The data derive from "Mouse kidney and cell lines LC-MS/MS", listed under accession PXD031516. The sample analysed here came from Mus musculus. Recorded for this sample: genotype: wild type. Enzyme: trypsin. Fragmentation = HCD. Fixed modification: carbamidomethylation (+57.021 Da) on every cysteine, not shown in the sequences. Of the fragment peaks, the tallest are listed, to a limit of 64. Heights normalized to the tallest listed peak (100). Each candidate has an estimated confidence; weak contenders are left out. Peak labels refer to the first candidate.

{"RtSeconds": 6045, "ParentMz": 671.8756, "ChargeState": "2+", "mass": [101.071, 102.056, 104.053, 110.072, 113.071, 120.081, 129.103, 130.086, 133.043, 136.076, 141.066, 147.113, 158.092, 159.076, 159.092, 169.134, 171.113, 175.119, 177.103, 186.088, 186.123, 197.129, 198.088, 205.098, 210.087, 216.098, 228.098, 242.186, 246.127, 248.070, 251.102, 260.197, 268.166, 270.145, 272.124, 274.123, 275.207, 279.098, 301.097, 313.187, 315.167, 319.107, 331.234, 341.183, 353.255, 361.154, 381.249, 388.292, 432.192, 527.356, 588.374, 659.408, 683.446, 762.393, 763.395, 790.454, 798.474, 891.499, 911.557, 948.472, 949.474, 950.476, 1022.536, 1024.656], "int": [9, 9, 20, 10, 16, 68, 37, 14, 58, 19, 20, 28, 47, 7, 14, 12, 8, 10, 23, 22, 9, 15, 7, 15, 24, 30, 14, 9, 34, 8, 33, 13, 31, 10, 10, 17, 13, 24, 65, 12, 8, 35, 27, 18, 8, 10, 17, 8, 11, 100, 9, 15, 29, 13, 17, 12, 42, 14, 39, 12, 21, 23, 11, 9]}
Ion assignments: 147.113 -> y1+ +K, 260.197 -> y2+ +L, 331.234 -> y3+ +A, 527.356 -> y5+ +PV, 683.446 -> y7+ +GV, 798.474 -> y8+ +D, 911.557 -> y9+ +L, 159.076 -> b2+ +AS, 319.107 -> b3+ +C, 432.192 -> b4+ +L, 129.103 -> y1-H2O+, 130.086 -> y1-NH3+, 242.186 -> y2-H2O+, 141.066 -> b2-H2O+, 301.097 -> b3-H2O+, 268.166 -> int PVA, 272.124 -> int DGV, 361.154 -> int SCL, 381.249 -> int PVAL, 133.043 -> imm(C(cam))
Matches:
1) ASCLLDGVPVALK (confident, 99%)
Theoretical neutral mass: 1341.7326 Da
Mass error: +3.0 ppm
Matched intensity: 45%
Bonds covered: 9 of 12
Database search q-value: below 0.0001
Precursor neutral mass: 1341.737 Da
Order not shown by the fragments: A1-S2, G7-V8, P9-V10
Another precursor seems to contribute: NATNVEQSFMTMAAEIKK [z=3] - 186.088 -> b2+, 275.207 -> y2+, 388.292 -> y3+, 588.374 -> y5+, 659.408 -> y6+, 790.454 -> y7+, 891.499 -> y8+, 1022.536 -> y9+